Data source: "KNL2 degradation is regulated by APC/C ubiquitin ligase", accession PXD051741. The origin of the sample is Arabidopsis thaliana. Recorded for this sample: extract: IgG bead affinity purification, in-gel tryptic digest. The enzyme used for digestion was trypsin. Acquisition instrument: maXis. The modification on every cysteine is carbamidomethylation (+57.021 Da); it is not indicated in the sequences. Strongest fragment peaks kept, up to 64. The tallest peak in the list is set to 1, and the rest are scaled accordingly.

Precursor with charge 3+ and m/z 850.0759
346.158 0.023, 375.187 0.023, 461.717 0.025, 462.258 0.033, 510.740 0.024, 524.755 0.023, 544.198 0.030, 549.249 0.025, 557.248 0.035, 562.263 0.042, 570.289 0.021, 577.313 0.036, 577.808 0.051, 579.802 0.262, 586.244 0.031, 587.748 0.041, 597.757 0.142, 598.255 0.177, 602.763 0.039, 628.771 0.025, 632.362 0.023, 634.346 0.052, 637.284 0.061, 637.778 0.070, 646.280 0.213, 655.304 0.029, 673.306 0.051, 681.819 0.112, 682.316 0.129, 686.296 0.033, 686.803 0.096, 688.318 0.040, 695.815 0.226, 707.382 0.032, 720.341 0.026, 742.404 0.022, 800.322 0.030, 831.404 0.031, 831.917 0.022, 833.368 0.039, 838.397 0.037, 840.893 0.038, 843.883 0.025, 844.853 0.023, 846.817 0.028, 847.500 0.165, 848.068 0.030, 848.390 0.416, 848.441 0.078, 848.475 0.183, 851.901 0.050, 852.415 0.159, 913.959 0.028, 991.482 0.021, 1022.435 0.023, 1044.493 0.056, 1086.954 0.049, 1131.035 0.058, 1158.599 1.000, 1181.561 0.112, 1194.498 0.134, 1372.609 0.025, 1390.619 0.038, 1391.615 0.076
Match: SVTSSSSSGHYNPVPNDSLAVSDIK (confidence 90%)
Calculated monoisotopic mass: 2547.2089 Da | Error: -1.2 ppm | Share of listed intensity explained: 49% | Bonds covered: 9 of 24 | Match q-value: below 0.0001 | Order taken from the database: S1-V2, S7-N12, P15-L19, A20-V21, S22-K25
Fragment matches:
346.158 0.023 none, 375.187 0.023 b4, 461.717 0.025 none, 462.258 0.033 y4, 510.740 0.024 none, 524.755 0.023 none, 544.198 0.030 none, 549.249 0.025 b6, 557.248 0.035 none, 562.263 0.042 none, 570.289 0.021 none, 577.313 0.036 none, 577.808 0.051 none, 579.802 0.262 y11++, 586.244 0.031 none, 587.748 0.041 none, 597.757 0.142 b12++, 598.255 0.177 b12++ isotope, 602.763 0.039 none, 628.771 0.025 none, 632.362 0.023 y6, 634.346 0.052 none, 637.284 0.061 none, 637.778 0.070 none, 646.280 0.213 b13++, 655.304 0.029 none, 673.306 0.051 none, 681.819 0.112 none, 682.316 0.129 none, 686.296 0.033 none, 686.803 0.096 b14-H2O++, 688.318 0.040 none, 695.815 0.226 b14++, 707.382 0.032 none, 720.341 0.026 none, 742.404 0.022 none, 800.322 0.030 none, 831.404 0.031 none, 831.917 0.022 none, 833.368 0.039 none, 838.397 0.037 none, 840.893 0.038 none, 843.883 0.025 none, 844.853 0.023 none, 846.817 0.028 none, 847.500 0.165 none, 848.068 0.030 none, 848.390 0.416 none, 848.441 0.078 none, 848.475 0.183 none, 851.901 0.050 none, 852.415 0.159 none, 913.959 0.028 none, 991.482 0.021 y19-H2O++, 1022.435 0.023 none, 1044.493 0.056 none, 1086.954 0.049 none, 1131.035 0.058 y22++, 1158.599 1.000 y11, 1181.561 0.112 y23++, 1194.498 0.134 b12, 1372.609 0.025 b14-H2O, 1390.619 0.038 b14, 1391.615 0.076 none